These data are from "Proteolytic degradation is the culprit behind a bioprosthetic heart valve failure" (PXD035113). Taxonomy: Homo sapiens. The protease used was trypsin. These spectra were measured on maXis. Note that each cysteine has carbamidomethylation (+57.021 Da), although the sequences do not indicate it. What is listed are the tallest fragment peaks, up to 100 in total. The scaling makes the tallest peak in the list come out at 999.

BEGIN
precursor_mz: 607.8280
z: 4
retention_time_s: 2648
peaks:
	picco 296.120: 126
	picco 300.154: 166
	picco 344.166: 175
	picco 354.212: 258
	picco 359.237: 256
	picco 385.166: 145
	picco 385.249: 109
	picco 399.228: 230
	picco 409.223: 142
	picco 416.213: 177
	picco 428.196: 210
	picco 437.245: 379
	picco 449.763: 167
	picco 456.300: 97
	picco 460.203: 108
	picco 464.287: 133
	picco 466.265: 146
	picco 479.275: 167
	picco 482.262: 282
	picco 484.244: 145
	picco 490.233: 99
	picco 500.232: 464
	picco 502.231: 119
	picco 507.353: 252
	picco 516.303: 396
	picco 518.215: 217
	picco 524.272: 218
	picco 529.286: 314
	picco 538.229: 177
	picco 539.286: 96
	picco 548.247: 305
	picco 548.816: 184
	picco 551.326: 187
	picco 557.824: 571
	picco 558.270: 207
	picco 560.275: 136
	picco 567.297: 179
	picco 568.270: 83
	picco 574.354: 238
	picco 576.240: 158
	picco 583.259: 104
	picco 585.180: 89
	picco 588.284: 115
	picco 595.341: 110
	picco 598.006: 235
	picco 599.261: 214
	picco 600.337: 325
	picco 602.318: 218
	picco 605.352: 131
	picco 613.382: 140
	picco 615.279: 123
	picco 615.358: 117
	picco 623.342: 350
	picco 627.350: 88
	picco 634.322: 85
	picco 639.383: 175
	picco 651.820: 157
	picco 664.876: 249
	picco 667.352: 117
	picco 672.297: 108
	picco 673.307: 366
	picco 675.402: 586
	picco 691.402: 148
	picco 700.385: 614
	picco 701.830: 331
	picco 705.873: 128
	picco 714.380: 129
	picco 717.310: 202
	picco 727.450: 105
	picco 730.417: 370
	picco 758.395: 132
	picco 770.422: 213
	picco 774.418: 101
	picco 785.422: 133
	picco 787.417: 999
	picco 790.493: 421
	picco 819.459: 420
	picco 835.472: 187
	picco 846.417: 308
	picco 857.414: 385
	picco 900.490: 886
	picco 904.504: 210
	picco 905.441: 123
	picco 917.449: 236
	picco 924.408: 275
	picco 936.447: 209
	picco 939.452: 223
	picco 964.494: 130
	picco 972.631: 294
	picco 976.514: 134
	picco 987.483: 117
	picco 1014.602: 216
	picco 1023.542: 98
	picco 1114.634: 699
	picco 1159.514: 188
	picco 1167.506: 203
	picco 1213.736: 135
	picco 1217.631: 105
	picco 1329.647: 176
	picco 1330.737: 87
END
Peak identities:
300.154 → int(IAD)
359.237 → y3+
479.275 → y4-NH3+
548.816 → y10-H2O++
557.824 → y10++
664.876 → y12++
700.385 → y6+
714.380 → b8+
787.417 → y7+
900.490 → y8+
1114.634 → y10+
Matches: {"N[Deamidated]GKVGLSGMAIADVTLLSGFHALR": "tentative, 60%"}
Observed mass: 2427.283 Da